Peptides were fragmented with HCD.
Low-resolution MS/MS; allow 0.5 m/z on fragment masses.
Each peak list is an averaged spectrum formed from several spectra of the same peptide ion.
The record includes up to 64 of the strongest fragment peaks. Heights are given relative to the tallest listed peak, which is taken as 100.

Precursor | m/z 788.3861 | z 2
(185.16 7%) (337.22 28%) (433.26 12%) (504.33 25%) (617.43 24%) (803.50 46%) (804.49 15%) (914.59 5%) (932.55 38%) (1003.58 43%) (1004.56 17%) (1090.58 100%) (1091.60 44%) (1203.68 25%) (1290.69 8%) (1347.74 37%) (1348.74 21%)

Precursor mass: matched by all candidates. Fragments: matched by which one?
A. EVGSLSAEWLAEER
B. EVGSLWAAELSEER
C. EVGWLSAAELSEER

The peptide is EVGSLSAEWLAEER (A). Per candidate, the matched b and y ions number 10 for A, 5 for B and 3 for C.

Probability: 0.99
Peak identities: 433.26 y3; 504.33 y4; 617.43 y5; 803.50 y6; 804.49 y6 M+1; 914.59 y7-H2O; 932.55 y7; 1003.58 y8; 1004.56 y8 M+1; 1090.58 y9; 1091.60 y9 M+1; 1203.68 y10; 1290.69 y11; 1347.74 y12; 1348.74 y12 M+1